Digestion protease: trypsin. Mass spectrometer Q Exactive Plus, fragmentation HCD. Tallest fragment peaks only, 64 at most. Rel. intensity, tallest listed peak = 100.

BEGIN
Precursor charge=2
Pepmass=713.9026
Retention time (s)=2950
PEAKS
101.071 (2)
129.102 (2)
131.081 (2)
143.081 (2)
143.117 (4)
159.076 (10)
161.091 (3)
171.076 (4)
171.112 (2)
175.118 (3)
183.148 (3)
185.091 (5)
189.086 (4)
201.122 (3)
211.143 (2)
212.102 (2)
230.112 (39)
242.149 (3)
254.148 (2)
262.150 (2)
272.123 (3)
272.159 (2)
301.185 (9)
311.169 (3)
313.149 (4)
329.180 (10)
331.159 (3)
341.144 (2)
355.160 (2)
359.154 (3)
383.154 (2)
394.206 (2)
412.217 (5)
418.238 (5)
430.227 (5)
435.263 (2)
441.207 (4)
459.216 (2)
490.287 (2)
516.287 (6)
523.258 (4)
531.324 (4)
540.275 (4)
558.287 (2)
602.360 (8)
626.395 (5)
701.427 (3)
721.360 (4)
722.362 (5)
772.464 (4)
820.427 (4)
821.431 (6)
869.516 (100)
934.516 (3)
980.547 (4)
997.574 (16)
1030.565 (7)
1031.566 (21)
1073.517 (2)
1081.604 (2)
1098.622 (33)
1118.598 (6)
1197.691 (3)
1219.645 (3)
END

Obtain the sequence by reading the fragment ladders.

The precursor is at m/z 713.9026, its charge is 2+, and its neutral mass is 1425.791 Da.

y ions, from the C-terminus, starting at water plus a proton (19.018):
y1 175.118: +156.100 = R
y2 262.150: +87.032 = S
y(n) 418.238: +156.088 = a gap that may be R, or G + V (this step gives no order)
y(n) 531.324: +113.086 = L/I
y(n) 602.360: +71.036 = A
y(n) 701.427: +99.067 = V
y(n) 772.464: +71.037 = A
y(n) 869.516: +97.052 = P
y(n) 997.574: +128.058 = Q
y(n) 1098.622: +101.048 = T
y(n) 1197.691: +99.069 = V
Mass difference, last y ion to MH+: 229.11 = a gap that may be Q + T (this step gives no order)

b series, read from the N-terminus, starting from a proton (1.007):
b2 159.076: +158.069 = a gap that may be A + S, or G + T (this step gives no order)
b3 230.112: +71.036 = A
b4 329.180: +99.068 = V
b5 430.227: +101.047 = T
b6 558.287: +128.060 = Q

From these steps alone: <158.069>AVTQPAVAL<156.088>SR. Read L as L or I.

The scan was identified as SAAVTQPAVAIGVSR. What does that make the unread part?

158.069 = SA (calculated 158.069)
156.088 = GV (calculated 156.090)
The whole peptide comes to 1425.794 Da, against 1425.791 measured.

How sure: very high
Ion assignments:
869.516,y9
230.112,b3
1098.622,y11
997.574,y10
329.180,b4
159.076,b2
301.185,a4
602.360,y6
412.217,b5-H2O
418.238,y4
430.227,b5
540.275,b6-H2O
772.464,y8
980.547,y10-NH3
143.117,AV-CO internal
531.324,y5
175.118,y1
1197.691,y12
311.169,b4-H2O
701.427,y7
201.122,VT internal
242.149,AAV internal
435.263,y9^2+
131.081,a2
171.112,AV internal
490.287,y10-H2O^2+
212.102,b3-H2O
101.071,Imm-Q
272.159,AVT internal
558.287,b6
254.148,AVT-H2O internal
1081.604,y11-NH3
262.150,y2
143.081,AA internal